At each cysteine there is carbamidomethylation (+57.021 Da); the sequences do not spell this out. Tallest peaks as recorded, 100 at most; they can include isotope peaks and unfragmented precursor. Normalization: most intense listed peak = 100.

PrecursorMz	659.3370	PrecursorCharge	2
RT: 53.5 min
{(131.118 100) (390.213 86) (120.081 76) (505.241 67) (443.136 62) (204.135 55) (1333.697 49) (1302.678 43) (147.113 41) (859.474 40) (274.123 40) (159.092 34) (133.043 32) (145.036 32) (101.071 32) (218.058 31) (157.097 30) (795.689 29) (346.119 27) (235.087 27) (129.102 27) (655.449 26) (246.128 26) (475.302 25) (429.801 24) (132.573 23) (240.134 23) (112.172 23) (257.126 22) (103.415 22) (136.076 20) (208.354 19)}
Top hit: ICGQALGIDWGK
Match probability: 0.99
Modifications: only the fixed ones
Formula: C58H92N16O17S
Calculated mass: 1316.6547 Da
Bond coverage: 6 of 11
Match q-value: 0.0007
Source protein: Aldehyde oxidase/xanthine dehydrogenase a/b hammerhead domain-containing protein (HMPREF9195_01260, A0AA87TGM8)
Position in protein: 223-234
Residues whose order the peaks leave open: I1-C2, G3-Q4, A5-I8
Assignments:
- 101.071: immonium Q
- 129.102: y1-H2O
- 133.043: immonium C(cam)
- 147.113: y1
- 159.092: immonium W
- 204.135: y2
- 246.128: a2
- 257.126: internal GQA
- 274.123: b2
- 346.119: internal CGQ
- 390.213: y3
- 505.241: y4
- 859.474: y8

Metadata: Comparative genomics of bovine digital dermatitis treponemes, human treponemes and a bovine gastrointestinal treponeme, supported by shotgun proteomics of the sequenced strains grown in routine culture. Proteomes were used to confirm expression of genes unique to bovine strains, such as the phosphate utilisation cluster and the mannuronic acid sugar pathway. Sample conditions: material: cell pellet. The sample was digested using trypsin. Mass spectrometer used: Q Exactive.